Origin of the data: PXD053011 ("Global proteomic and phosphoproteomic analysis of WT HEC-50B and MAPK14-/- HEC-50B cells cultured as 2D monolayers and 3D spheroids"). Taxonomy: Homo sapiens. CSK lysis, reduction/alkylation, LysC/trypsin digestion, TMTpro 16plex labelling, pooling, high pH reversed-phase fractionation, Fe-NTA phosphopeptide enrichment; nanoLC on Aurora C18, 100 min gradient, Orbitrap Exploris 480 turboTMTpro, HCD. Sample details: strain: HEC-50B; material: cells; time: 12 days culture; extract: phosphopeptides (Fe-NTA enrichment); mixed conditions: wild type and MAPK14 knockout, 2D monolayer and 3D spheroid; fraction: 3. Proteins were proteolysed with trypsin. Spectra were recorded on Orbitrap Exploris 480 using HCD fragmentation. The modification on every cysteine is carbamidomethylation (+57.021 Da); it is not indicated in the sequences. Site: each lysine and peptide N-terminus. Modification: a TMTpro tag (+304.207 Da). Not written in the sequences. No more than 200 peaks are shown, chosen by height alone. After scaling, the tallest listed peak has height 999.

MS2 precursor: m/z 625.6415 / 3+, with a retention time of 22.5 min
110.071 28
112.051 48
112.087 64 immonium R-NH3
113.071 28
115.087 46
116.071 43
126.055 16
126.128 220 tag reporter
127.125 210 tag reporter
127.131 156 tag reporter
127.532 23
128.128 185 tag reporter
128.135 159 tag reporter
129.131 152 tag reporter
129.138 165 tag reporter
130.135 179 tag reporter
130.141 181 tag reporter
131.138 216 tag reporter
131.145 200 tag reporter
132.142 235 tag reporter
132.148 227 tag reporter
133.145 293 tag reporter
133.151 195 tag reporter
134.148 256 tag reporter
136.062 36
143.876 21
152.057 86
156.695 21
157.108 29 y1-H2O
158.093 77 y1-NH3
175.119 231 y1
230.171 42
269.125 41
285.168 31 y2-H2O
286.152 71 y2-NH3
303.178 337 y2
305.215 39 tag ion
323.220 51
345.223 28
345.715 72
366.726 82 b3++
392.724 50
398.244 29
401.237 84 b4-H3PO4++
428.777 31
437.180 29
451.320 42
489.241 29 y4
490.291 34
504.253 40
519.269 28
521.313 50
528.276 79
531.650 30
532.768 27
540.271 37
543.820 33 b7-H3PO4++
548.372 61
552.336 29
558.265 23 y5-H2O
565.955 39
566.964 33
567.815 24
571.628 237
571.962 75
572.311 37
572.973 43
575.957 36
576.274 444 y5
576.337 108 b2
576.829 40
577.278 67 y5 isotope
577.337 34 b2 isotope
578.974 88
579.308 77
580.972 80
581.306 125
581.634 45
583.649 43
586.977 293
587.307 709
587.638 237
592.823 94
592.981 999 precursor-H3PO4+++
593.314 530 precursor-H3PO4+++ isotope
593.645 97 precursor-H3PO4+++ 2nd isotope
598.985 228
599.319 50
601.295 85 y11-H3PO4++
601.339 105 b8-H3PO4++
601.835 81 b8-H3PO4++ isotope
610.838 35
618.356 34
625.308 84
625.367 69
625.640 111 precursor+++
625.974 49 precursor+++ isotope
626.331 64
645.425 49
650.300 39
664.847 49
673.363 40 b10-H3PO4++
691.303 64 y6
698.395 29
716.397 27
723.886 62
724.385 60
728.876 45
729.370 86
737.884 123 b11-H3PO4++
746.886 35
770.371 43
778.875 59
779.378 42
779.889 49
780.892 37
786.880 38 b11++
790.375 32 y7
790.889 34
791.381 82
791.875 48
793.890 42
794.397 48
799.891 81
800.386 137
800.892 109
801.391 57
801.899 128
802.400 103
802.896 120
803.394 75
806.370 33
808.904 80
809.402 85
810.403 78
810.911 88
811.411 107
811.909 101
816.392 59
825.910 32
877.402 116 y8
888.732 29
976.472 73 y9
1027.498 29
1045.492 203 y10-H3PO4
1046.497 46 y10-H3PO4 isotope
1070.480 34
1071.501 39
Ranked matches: {"RDRS(+79.97)VSVDSGEQR": "near certain"}
Modified residues: phosphorylation on S4
Error: +3.1 ppm
Matched intensity: 54%
Bond coverage: 10 of 12
Protein: B-cell CLL/lymphoma 9-like protein (BCL9L, Q86UU0)
Residues: 113-125
Taxon: Homo sapiens